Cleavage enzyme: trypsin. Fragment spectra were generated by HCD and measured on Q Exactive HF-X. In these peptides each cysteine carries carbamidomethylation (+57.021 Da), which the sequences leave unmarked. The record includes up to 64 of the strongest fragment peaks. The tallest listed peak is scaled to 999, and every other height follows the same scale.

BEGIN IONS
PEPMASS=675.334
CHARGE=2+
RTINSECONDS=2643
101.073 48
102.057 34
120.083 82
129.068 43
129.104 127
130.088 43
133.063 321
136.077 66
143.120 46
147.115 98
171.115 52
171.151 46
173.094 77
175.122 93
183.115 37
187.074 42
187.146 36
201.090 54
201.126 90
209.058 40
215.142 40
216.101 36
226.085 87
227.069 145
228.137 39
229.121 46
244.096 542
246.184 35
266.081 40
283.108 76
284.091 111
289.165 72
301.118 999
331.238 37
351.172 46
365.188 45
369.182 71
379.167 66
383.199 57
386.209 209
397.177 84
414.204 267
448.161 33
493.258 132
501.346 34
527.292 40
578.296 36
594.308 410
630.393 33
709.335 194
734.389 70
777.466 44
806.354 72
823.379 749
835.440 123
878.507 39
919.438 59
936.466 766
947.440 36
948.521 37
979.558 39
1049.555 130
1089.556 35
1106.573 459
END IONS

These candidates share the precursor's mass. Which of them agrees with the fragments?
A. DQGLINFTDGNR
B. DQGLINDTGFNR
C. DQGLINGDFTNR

Which one? B, DQGLINDTGFNR. Per candidate, the matched b and y ions number 11 for A, 13 for B and 11 for C.

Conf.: 0.99
Peak identities: 301.118 [b3+], 936.466 [y8+], 823.379 [y7+], 244.096 [b2+], 1106.573 [y10+], 594.308 [y5+], 414.204 [b4+], 386.209 [a4+], 709.335 [y6+], 227.069 [b2-NH3+], 493.258 [y4+], 1049.555 [y9+], 284.091 [b3-NH3+], 175.122 [y1+], 226.085 [b2-H2O+], 397.177 [b4-NH3+], 120.083 [Imm-F], 283.108 [b3-H2O+], 806.354 [y7-NH3+], 289.165 [y2+], 919.438 [y8-NH3+], 171.115 [internal-GL], 101.073 [Imm-Q], 143.120 [internal-GL-CO], 527.292 [b5+], 228.137 [internal-IN], 216.101 [a2+], 1089.556 [y10-NH3+]
Looks chimeric with: EGLTITGVTTSNR, charge 2, m/z 674.87; its peaks: 187.074 [b2+], 578.296 [y5+], 734.389 [y7+], 835.440 [y8+], 948.521 [y9+]